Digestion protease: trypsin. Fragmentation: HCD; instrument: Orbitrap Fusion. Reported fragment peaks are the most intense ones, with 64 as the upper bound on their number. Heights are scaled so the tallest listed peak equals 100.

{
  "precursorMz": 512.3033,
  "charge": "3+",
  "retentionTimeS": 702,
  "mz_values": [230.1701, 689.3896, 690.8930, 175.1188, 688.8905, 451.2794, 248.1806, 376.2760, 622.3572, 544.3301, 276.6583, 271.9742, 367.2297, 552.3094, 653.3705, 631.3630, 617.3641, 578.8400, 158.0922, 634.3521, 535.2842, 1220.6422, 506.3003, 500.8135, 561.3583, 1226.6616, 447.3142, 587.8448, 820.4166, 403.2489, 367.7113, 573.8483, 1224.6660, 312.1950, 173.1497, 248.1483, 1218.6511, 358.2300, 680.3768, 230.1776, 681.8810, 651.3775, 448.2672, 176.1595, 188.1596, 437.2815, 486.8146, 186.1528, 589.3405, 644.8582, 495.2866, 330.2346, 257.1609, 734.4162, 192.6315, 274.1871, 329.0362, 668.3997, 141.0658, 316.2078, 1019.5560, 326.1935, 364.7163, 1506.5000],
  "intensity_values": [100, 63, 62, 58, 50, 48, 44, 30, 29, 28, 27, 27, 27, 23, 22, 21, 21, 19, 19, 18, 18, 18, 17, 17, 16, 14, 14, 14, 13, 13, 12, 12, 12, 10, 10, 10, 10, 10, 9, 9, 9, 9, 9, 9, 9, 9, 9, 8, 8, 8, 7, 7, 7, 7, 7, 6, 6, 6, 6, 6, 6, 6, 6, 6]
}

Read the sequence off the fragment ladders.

Precursor at m/z 512.3033 and 3+, hence neutral mass 1533.888 Da.

y series, read from the C-terminus, beginning at water plus a proton (19.018):
y1 175.1188: +156.1010 = R
y2 274.1871: +99.0683 = V
y? 535.2842: +261.0971 = a gap (could be C(+57.02) + T, or F + N, or M(+15.99) + N, in either order)
y? 634.3521: +99.0679 = V
y? 820.4166: +186.0645 = a gap (could be W, or A + D, or E + G, in either order)
Subtract the last y ion from the whole peptide (MH+): 714.48 = a gap (could be K(+229.16) + Q, after taking off the terminal +229.16, in either order)

Combined: {714.48}{186.0645}V{261.0971}VR. These steps give only the mass of each gap.

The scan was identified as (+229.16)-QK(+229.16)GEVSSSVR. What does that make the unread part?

- (+229.16)-QK(+229.16): calculated 714.479, observed 714.48
- GE: calculated 186.064, observed 186.0645
- SSS: calculated 261.096, observed 261.0971
Its calculated mass is 1533.888 Da, and the precursor gives 1533.888.

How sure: 99%
Peak assignments:
ion	m/z
cleaved tag	230.17
y(1)	175.12
b(4)++	451.28
b(8)-H2O++	622.36
b(6)++	544.33
b(8)++	631.36
b(7)-H2O++	578.84
y(1)-NH3	158.09
y(6)	634.35
y(5)	535.28
precursor-H2O+++	506.30
b(5)++	500.81
b(7)++	587.84
y(8)	820.42
b(1)	358.23
y(9)++	589.34
a(1)	330.23
y(2)-NH3	257.16
y(2)	274.19